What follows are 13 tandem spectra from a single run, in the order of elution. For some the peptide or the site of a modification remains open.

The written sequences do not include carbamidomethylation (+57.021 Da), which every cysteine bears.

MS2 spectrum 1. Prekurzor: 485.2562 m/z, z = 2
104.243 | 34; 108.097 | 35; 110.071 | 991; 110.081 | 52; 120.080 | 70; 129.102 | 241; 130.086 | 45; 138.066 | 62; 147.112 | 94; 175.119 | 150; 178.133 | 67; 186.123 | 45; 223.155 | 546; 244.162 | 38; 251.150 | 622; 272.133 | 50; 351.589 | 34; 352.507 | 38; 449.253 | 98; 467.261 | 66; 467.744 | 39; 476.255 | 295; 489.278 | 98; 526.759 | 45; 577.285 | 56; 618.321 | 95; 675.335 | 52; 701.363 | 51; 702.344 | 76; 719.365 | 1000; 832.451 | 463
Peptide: HLTESINR
Match confidence: almost certain, 99%
Alternative assignments: none close
PTMs: none; Error: -6.3 ppm; Explained intensity: 79%; Bonds covered: 5 of 7
What each peak is: y6 at 719.365; H immonium at 110.071; b2 at 251.150; a2 at 223.155; y7 at 832.451; precursor-H2O 2+ at 476.255; y1 at 175.119; y4 at 489.278; y5 at 618.321; y6-NH3 at 702.344; y6-H2O at 701.363; y2-NH3 at 272.133

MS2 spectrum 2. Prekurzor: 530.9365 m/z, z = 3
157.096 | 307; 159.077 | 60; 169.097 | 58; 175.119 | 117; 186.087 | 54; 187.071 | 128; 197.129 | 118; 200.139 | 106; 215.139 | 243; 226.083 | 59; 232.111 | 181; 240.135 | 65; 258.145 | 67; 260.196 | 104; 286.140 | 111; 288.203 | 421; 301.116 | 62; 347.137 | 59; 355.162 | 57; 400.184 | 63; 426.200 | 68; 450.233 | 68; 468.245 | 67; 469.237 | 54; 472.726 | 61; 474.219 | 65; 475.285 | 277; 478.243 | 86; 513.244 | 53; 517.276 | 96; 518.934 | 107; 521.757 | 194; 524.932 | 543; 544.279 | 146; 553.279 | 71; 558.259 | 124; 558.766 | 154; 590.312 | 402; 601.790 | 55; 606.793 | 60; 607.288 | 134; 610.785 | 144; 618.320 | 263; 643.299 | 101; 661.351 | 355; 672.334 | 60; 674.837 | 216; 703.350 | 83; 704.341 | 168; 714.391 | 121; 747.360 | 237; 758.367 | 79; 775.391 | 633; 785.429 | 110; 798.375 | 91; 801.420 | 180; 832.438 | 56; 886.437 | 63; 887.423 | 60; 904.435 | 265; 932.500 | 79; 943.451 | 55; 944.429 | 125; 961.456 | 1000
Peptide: EIKDTEKETNDLR
Match confidence: almost certain, 99%
Alternative assignments: none close
PTMs: none; Error: -1.3 ppm; Explained intensity: 30%; Bonds covered: 8 of 12
What each peak is: precursor-H2O 3+ at 524.932; y2 at 288.203; y5 at 618.320; a2 at 215.139; y6 at 747.360; y11 2+ at 674.837; y9-H2O 2+ at 544.279; y10 2+ at 610.785; y1 at 175.119; b11-H2O 2+ at 643.299; y4 at 517.276; b8-H2O 2+ at 478.243; y9 2+ at 553.279; b4-H2O at 468.245; internal KDTE at 474.219; y10-H2O 2+ at 601.790; b4-NH3 at 469.237
Looks chimeric with: VGENADSQIK [z=2] - b2 at 157.096; y2 at 260.196; b3 at 286.140; b4 at 400.184; y4 at 475.285; y5 at 590.312; y6 at 661.351; y7 at 775.391; y8 at 904.435; y9 at 961.456

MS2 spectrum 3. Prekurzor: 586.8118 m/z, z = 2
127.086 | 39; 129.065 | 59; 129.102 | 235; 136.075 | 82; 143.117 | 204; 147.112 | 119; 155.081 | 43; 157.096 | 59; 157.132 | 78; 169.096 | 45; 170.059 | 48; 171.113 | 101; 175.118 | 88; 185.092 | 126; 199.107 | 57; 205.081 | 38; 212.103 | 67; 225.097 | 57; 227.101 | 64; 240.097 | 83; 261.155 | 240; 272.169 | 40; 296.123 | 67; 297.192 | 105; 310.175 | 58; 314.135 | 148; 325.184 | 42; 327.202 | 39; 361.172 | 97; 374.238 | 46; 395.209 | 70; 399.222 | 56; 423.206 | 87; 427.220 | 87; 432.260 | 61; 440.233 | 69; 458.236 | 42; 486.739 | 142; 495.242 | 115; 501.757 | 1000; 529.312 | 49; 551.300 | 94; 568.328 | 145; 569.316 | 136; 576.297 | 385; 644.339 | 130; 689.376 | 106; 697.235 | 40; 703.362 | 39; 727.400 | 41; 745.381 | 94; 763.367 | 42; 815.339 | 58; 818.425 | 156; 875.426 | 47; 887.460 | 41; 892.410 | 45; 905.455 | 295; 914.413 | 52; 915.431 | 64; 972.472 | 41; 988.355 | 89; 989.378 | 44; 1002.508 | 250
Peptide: AVPSELPSASSK
Match confidence: almost certain, 99%
Alternative assignments: none close
PTMs: none; Error: +0.5 ppm; Explained intensity: 49%; Bonds covered: 6 of 11; Protein's organism: Cricetulus griseus
What each peak is: y10 2+ at 501.757; y6 at 576.297; y9 at 905.455; y10 at 1002.508; y1-H2O at 129.102; a2 at 143.117; y8 at 818.425; internal PSE at 314.135; internal PS at 185.092; y1 at 147.112; y7 at 689.376; b2 at 171.113; internal PSEL at 427.220; internal PSE-H2O at 296.123; internal PS-CO at 157.096

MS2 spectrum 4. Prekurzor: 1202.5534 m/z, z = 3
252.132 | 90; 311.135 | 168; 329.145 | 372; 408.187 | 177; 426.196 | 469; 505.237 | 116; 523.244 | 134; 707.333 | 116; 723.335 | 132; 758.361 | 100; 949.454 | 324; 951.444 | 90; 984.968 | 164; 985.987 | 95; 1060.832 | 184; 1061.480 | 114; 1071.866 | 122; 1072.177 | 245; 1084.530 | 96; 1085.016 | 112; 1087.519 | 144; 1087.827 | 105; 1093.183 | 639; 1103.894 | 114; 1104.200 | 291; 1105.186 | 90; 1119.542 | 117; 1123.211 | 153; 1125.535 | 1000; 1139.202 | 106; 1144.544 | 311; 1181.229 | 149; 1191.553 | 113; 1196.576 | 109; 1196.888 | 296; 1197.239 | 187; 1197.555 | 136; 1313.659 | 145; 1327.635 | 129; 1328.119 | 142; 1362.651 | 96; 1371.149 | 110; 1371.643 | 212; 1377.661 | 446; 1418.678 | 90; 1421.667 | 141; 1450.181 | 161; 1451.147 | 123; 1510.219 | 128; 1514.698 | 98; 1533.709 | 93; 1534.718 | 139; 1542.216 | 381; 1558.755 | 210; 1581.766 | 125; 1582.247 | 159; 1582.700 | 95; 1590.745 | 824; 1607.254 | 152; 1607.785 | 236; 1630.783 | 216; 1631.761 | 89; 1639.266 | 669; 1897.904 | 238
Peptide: SSGPPPPSGTSGSEAAAGAAAPASQHPATGTGAVQTEAM[Oxidation]K
Match confidence: highly likely, 90%
Alternative assignments: none close
PTMs: oxidation on M39; Error: -8.8 ppm; Explained intensity: 63%; Bonds covered: 15 of 39; Protein's organism: Cricetulus griseus
What each peak is: y37 3+ at 1125.535; y35 2+ at 1590.745; y36 2+ at 1639.266; b5 at 426.196; y14 at 1377.661; y34 2+ at 1542.216; b4 at 329.145; y19 2+ at 949.454; y38 3+ at 1144.544; precursor-NH3 3+ at 1196.888; y19 at 1897.904; y30 2+ M+1 at 1371.643; b5-H2O at 408.187; b4-H2O at 311.135; y20 2+ at 984.968; y32 2+ at 1450.181; y35-NH3 2+ at 1582.247; precursor-CH4SO 3+ at 1181.229; y14-CH4SO at 1313.659; y31 2+ at 1421.667; b6 at 523.244; y6 at 723.335; y29 2+ at 1327.635; y34-CH4SO 2+ at 1510.219; b6-H2O at 505.237; b8 at 707.333; y12-H2O at 1191.553; y30 2+ at 1371.149; precursor-H2O 3+ at 1196.576; y15 at 1514.698; y23 2+ at 1084.530; y34-NH3 2+ at 1533.709; internal GPP at 252.132

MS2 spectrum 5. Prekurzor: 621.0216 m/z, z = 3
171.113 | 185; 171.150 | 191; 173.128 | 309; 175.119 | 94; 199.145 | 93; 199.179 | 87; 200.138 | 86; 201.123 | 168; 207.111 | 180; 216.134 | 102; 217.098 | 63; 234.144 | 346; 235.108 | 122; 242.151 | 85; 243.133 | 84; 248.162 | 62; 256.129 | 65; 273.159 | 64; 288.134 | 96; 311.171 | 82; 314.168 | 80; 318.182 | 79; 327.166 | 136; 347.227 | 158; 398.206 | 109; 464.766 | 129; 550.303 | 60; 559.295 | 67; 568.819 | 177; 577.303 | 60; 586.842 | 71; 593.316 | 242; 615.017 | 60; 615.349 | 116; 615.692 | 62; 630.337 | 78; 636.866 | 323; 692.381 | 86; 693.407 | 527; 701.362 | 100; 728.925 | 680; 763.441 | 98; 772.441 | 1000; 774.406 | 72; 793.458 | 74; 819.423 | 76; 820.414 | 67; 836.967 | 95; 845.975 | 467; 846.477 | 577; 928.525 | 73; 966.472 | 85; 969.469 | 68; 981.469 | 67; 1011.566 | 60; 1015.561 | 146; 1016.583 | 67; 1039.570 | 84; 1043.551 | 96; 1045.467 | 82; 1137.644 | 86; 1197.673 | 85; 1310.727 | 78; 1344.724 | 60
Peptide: GLFSAITRPTAVNSVISK
Match confidence: highly likely, 90%
Alternative assignments: none close
PTMs: none; Error: -2.1 ppm; Explained intensity: 60%; Bonds covered: 8 of 17; Protein's organism: Cricetulus griseus
What each peak is: y15 2+ at 772.441; y14 2+ at 728.925; b8 at 846.477; y13 2+ at 693.407; y16 2+ at 845.975; y2 at 234.144; y12 2+ at 636.866; internal IS-CO at 173.128; b2 at 171.113; internal FS-CO at 207.111; internal IS at 201.123; y3 at 347.227; internal FS at 235.108; precursor-NH3 3+ at 615.349; y2-H2O at 216.134; y15-H2O 2+ at 763.441; y16-H2O 2+ at 836.967; b3 at 318.182; b13-H2O at 1310.727; internal FS-H2O at 217.098; precursor-H2O 3+ at 615.017

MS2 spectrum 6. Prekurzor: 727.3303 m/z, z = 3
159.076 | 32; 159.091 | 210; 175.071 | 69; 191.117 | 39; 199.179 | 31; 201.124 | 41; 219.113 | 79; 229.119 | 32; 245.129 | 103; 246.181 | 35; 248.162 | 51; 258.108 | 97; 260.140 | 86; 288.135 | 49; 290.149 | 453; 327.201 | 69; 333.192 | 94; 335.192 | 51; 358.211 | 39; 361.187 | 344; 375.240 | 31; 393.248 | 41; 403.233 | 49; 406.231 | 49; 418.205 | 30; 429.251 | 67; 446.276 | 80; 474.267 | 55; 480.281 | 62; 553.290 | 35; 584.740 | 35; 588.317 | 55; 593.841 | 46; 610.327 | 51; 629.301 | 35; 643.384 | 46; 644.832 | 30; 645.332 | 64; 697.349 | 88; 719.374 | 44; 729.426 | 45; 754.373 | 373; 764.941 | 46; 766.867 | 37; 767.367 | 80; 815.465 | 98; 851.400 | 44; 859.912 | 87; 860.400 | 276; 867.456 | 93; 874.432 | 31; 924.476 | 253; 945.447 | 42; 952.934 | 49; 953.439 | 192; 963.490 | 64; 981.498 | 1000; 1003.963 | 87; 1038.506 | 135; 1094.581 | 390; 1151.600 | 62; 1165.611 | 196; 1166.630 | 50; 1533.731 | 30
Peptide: SSTWWDEHLSEENVSFVK
Match confidence: highly likely, 90%
Alternative assignments: none close
PTMs: none; Error: -7.7 ppm; Explained intensity: 15%; Bonds covered: 10 of 17; Protein's organism: Cricetulus griseus
What each peak is: W immonium at 159.091; y9 at 1038.506; b3-H2O at 258.108; y14 2+ at 859.912; b2 at 175.071; y4 at 480.281; y10 at 1151.600; y15 2+ at 952.934; y14-NH3 2+ at 851.400; y3 at 393.248; y13 2+ at 766.867; y2 at 246.181; y3-H2O at 375.240; y11 2+ at 644.832
Looks chimeric with: AAFALGGLGSGFASTK [z=2] - y2 at 248.162; b3 at 290.149; y3 at 335.192; b4 at 361.187; y4 at 406.231; b7 at 588.317; y7 at 697.349; y8 at 754.373; y9 at 867.456; y10 at 924.476; y11 at 981.498; y12 at 1094.581

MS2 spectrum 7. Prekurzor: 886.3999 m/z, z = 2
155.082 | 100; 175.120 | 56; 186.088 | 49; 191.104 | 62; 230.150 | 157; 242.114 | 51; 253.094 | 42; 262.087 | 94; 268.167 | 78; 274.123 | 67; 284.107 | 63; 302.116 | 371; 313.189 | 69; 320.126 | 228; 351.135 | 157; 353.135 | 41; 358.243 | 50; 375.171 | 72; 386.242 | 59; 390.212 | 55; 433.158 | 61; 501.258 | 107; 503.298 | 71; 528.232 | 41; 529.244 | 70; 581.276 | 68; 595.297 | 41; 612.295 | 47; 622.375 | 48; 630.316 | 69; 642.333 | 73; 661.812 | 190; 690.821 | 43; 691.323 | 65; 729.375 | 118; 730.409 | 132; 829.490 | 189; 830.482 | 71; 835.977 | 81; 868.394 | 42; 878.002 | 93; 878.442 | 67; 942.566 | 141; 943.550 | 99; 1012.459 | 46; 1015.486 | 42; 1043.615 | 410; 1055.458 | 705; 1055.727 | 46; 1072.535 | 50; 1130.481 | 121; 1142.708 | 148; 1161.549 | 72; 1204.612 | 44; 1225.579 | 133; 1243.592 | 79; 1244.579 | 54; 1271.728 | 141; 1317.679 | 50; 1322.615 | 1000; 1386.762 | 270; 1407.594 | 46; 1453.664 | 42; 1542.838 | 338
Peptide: LYDHIDFNMEEFAK
Match confidence: highly likely, 90%
Alternative assignments: none close
PTMs: none; Error: -4.0 ppm; Explained intensity: 9%; Bonds covered: 5 of 13; Protein's organism: Cricetulus griseus
What each peak is: y10-H2O at 1225.579; y9 at 1130.481; y10 at 1243.592; b5 at 642.333; b4 at 529.244; y11 2+ M+1 at 691.323; b11 at 1407.594; y11 2+ at 690.821; y7 at 868.394
Looks chimeric with: TKGVDEVTIVNILTNR [z=2] - y1 at 175.120; b2 at 230.150; b4 at 386.242; y3 at 390.212; y4 at 503.298; b6 at 630.316; y7 at 829.490; y12 at 1386.762

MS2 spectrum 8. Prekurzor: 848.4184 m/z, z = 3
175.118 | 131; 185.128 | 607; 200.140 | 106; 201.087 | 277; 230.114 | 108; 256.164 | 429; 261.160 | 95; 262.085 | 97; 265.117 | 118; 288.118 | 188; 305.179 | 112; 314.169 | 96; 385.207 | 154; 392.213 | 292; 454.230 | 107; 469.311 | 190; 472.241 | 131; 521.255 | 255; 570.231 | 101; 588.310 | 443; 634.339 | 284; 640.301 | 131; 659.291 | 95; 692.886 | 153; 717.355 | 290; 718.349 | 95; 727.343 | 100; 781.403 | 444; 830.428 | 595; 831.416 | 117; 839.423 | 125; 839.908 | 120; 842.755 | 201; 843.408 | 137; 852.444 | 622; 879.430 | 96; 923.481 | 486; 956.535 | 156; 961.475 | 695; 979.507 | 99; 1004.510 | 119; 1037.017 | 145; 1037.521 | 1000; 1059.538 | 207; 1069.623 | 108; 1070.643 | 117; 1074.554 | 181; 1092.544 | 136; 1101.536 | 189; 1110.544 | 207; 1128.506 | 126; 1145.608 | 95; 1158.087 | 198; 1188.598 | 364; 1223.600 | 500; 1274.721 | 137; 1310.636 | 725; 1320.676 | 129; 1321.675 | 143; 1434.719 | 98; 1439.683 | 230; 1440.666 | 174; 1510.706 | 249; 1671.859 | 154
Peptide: [Gln->pyro-Glu]-QTLEDASKP[Oxidation]CLINIMIEPQSTR
Match confidence: more likely than not, 80%
Alternative assignments: [Gln->pyro-Glu]-QTLEDASKPCLINIM[Oxidation]IEPQSTR [less likely, 10%]
What each peak is for the first candidate: y8 at 961.475; y7 at 830.428; y5 at 588.310; y10 at 1188.598; y6 at 717.355; precursor-NH3 3+ at 842.755; y9 at 1074.554; y1 at 175.118; y8-H2O 2+ at 472.241; b5 at 570.231
Looks chimeric with: ALAESWNAAFLESSAK [z=2] - b2 at 185.128; b3 at 256.164; y3 at 305.179; b4 at 385.207; y4 at 392.213; y5 at 521.255; y6 at 634.339; y7 at 781.403; y8 at 852.444; y9 at 923.481; y10 at 1037.521; y11 at 1223.600; y12 at 1310.636; y14 at 1510.706

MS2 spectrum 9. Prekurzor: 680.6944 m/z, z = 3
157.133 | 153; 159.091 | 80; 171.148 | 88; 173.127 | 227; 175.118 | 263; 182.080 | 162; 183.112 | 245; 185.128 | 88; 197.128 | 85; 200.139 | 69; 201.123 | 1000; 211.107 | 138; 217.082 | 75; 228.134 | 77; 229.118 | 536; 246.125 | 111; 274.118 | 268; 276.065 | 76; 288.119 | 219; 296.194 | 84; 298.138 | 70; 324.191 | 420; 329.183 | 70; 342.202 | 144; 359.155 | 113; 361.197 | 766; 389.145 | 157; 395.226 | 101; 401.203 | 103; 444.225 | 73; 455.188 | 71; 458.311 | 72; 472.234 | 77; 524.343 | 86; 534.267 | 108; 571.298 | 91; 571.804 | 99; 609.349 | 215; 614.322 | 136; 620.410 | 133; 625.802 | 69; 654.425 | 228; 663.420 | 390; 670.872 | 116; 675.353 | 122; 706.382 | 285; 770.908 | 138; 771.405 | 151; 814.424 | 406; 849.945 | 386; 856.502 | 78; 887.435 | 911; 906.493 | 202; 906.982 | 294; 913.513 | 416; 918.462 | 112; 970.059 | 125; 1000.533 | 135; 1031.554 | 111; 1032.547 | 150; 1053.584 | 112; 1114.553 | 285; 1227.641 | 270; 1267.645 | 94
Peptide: EVLASEAILNIPDKADWR
Match confidence: almost certain, 99%
Alternative assignments: none close
PTMs: none; Error: -3.6 ppm; Explained intensity: 63%; Bonds covered: 13 of 17
What each peak is: a2 at 201.123; y7 at 887.435; y2 at 361.197; b2 at 229.118; b3-H2O at 324.191; y14 2+ at 814.424; y15 2+ at 849.945; y9 at 1114.553; y12 2+ at 706.382; y10 at 1227.641; y1 at 175.118; internal ASE at 288.119; y16 2+ at 906.493; internal LA-CO at 157.133; y13 2+ M+1 at 771.405; b3 at 342.202; y13 2+ at 770.908; b2-H2O at 211.107; y10 2+ at 614.322; y8 at 1000.533; y5 at 675.353; y11 2+ at 670.872; internal ASEA at 359.155; internal LASE at 401.203; b4-H2O at 395.226; internal LA at 185.128; W immonium at 159.091; internal LN at 228.134; internal SE at 217.082; y7 2+ at 444.225; y5-H2O 2+ at 329.183; internal KA at 200.139

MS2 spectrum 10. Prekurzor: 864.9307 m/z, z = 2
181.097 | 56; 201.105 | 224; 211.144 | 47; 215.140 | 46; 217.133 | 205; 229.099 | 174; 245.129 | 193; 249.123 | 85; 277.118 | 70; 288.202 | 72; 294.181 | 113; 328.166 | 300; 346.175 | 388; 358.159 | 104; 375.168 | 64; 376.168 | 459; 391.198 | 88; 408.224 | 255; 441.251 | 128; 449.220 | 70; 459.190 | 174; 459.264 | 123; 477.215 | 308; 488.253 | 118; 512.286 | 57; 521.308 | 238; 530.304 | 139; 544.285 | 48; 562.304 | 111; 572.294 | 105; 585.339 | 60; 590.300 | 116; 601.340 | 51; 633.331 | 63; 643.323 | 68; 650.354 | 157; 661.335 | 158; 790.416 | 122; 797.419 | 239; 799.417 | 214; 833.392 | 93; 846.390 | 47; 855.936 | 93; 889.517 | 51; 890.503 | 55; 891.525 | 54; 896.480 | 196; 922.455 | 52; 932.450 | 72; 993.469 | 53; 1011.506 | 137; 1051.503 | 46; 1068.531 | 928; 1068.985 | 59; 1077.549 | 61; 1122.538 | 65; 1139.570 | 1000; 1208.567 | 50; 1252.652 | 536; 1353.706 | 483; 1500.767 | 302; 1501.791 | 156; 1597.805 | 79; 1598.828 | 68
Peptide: MPFTLAGDVFELNFK
Match confidence: almost certain, 99%
Alternative assignments: none close
PTMs: none; Error: -7.2 ppm; Explained intensity: 83%; Bonds covered: 13 of 14
What each peak is: y10 at 1139.570; y9 at 1068.531; y11 at 1252.652; y12 at 1353.706; b3 at 376.168; internal PFT at 346.175; b4 at 477.215; y13 at 1500.767; internal PFT-H2O at 328.166; y3 at 408.224; y6 at 797.419; y4 at 521.308; a2 at 201.105; y14 2+ at 799.417; internal PF-CO at 217.133; y7 at 896.480; internal PF at 245.129; b2 at 229.099; b6 at 661.335; y5 at 650.354; y8 at 1011.506; y14-H2O 2+ at 790.416; b5 at 590.300; y2 at 294.181; a5 at 562.304; b5-H2O at 572.294; b3-H2O at 358.159; precursor-H2O 2+ at 855.936; b8 at 833.392; y3-NH3 at 391.198; internal FT at 249.123; y14 at 1597.805; b9 at 932.450; internal FE at 277.118; a4 at 449.220; b6-H2O at 643.323; y10-NH3 at 1122.538; y5-NH3 at 633.331; b11 at 1208.567; internal TL at 215.140; y9-NH3 at 1051.503

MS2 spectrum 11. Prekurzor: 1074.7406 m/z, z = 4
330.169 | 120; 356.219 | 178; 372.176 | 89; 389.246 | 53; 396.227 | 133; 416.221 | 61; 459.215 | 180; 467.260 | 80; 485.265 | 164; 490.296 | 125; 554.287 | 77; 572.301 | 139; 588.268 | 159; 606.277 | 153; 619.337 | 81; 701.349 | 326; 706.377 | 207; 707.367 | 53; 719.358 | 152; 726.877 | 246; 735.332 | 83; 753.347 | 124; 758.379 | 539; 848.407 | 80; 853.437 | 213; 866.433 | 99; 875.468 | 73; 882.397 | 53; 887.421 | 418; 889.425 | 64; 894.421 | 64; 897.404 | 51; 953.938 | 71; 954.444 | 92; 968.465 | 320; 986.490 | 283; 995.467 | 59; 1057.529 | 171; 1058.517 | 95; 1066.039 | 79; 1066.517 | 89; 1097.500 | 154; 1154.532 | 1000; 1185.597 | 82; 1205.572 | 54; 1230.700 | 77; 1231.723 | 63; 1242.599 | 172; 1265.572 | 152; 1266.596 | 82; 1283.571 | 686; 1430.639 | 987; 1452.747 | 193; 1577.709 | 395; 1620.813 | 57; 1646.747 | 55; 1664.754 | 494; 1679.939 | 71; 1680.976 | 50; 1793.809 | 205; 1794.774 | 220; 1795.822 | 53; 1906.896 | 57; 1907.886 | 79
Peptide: EMQENDASM[Oxidation]QNVVFDYLHATAFQGTPLGQAVEGPSENVR
Match confidence: about even, 40%
Alternative assignments: EM[Oxidation]QENDASMQNVVFDYLHATAFQGTPLGQAVEGPSENVR [less likely, 20%]; something unlisted [about even, 40%]
What each peak is for the first candidate: y7 at 758.379; y8 at 887.421; y6 at 701.349; y9 at 986.490; y14 2+ at 726.877; y14 at 1452.747; y12 at 1242.599; y10 at 1057.529; y11 at 1185.597; internal PLGQA at 467.260; b30-H2O 2+ at 1646.747
Looks chimeric with: IEIESFFEGEDFSETLTR [z=2] - b3 at 356.219; y4 at 490.296; y5 at 619.337; y6 at 706.377; b6 at 719.358; y7 at 853.437; b7 at 866.433; y8 at 968.465; b8 at 995.467; y10 at 1154.532; y11 at 1283.571; y12 at 1430.639; y13 at 1577.709; y14 at 1664.754

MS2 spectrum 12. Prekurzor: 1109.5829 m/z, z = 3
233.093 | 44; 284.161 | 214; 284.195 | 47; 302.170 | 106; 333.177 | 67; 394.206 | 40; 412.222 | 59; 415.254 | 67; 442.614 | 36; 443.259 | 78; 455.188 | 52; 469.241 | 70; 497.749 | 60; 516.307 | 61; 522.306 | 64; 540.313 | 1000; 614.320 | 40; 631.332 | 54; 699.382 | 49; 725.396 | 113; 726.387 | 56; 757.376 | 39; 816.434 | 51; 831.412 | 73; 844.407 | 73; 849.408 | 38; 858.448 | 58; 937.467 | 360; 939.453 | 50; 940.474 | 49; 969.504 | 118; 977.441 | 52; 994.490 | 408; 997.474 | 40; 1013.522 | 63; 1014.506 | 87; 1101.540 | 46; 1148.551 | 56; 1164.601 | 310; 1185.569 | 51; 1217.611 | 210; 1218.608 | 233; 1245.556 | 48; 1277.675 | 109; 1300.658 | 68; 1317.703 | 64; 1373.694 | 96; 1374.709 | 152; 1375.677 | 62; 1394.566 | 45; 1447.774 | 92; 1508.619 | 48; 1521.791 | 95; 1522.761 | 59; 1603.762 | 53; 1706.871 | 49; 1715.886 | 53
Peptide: STLITDGSSPINLFNTAFGLLGLGPDGQPPAQK
Match confidence: highly likely, 90%
Alternative assignments: none close
PTMs: none; Error: +2.2 ppm; Explained intensity: 56%; Bonds covered: 12 of 32
What each peak is: y5 at 540.313; y10 at 994.490; y9 at 937.467; y12 at 1164.601; b3-H2O at 284.161; y7 at 725.396; y13 at 1277.675; b3 at 302.170; y15 at 1447.774; y4 at 443.259; b9-H2O at 844.407; y9 2+ at 469.241; b4 at 415.254; b5 at 516.307; y10 2+ at 497.749; b6 at 631.332; internal PINLFN at 699.382; internal GLL at 284.195; internal QPPA at 394.206; b8-H2O at 757.376

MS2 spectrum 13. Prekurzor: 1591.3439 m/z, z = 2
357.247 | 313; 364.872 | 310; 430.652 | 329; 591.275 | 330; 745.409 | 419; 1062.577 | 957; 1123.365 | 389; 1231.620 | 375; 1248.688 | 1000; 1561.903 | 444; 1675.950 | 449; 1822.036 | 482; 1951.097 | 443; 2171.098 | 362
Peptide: IEGLTDEFVNLEFLSLISVGLFSVSDLPK
Match confidence: highly likely, 90%
Alternative assignments: none close
PTMs: none; Error: -3.6 ppm; Explained intensity: 67%; Bonds covered: 7 of 28
What each peak is: y12 at 1248.688; y10 at 1062.577; y17 at 1822.036; y15 at 1561.903; y18 at 1951.097; y7 at 745.409; b11 at 1231.620; y3 at 357.247

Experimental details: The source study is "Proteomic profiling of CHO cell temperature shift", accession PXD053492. Derived from Cricetulus griseus. Cells were lysed in RIPA buffer with sonication, then digested with trypsin by semi-automated SP3. Peptides were separated by nano C18 reversed-phase LC with a 150 min gradient and analysed by Orbitrap DDA (top 20 HCD) in positive mode. Recorded for this sample: strain: CHO-K1 (monoclonal antibody producing); material: cells; medium: SFM-II; treatment: temperature shift to 31 °C. Enzyme: trypsin. The mass spectrometer used was Orbitrap Eclipse, with HCD as the fragmentation method.